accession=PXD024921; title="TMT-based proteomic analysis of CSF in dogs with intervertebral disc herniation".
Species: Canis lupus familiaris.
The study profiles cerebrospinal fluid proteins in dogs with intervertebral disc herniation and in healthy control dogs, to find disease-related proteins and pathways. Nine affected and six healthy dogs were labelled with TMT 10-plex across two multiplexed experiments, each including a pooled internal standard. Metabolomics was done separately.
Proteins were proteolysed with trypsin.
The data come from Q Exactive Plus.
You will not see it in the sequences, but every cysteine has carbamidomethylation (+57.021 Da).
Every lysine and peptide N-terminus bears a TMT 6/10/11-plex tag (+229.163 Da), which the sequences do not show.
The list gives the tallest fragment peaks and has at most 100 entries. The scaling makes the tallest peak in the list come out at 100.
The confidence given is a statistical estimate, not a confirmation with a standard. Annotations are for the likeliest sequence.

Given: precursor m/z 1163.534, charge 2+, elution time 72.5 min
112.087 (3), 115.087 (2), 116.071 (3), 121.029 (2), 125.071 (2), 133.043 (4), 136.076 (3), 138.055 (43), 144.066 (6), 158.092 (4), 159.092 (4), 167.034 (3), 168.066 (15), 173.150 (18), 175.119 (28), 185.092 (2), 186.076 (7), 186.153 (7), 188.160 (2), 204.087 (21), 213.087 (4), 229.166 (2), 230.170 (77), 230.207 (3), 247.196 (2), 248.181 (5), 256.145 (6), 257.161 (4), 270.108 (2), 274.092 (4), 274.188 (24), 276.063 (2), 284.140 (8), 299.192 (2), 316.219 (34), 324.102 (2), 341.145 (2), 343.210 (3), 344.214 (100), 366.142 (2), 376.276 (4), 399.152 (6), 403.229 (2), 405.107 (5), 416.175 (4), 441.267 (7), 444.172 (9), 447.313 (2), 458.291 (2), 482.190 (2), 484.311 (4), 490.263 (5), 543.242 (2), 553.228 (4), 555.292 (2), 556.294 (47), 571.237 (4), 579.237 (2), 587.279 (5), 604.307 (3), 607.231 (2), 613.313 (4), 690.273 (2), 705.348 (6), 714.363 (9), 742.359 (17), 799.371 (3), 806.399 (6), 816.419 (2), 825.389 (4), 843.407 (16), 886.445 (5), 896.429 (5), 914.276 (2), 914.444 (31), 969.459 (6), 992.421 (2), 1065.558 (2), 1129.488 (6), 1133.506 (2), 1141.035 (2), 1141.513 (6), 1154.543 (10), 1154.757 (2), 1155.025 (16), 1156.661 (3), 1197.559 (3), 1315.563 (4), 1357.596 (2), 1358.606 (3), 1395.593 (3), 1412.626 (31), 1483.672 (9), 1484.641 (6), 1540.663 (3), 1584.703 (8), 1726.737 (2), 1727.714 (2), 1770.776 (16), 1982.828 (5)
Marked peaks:
112.087 → immonium R-NH3
133.043 → immonium C(cam)
136.076 → immonium Y
158.092 → y1-NH3
159.092 → immonium W
175.119 → y1
185.092 → int. PD-CO
213.087 → int. PD
230.170 → whole tag
256.145 → int. PW-CO
257.161 → y2-NH3
270.108 → int. PDG
274.188 → y2
284.140 → int. PW
316.219 → a1
324.102 → int. CY
344.214 → b1
399.152 → int. PDGE
403.229 → y3
441.267 → b2
444.172 → int. PWC
490.263 → y4
556.294 → b3
571.237 → int. PDGETA
587.279 → y5-NH3
604.307 → y5
607.231 → int. PWCY
613.313 → b4
705.348 → y6
714.363 → a5
742.359 → b5
806.399 → y7
825.389 → b6-H2O
843.407 → b6
886.445 → a7
896.429 → b7-H2O
914.444 → b7
969.459 → y8
1129.488 → y9
1154.543 → precursor-H2O²⁺
1155.025 → precursor-NH3²⁺
1197.559 → b9
1315.563 → y10
1357.596 → b10
1358.606 → b10 iso1
1395.593 → y11-NH3
1412.626 → y11
1483.672 → y12
1584.703 → y13
1770.776 → y15
1982.828 → y17
Assignment: NPDGETAPWCYTTNSEVR (high)
Explained intensity: 73%
Cleavages seen: 17 of 17
Observed mass: 2325.053 Da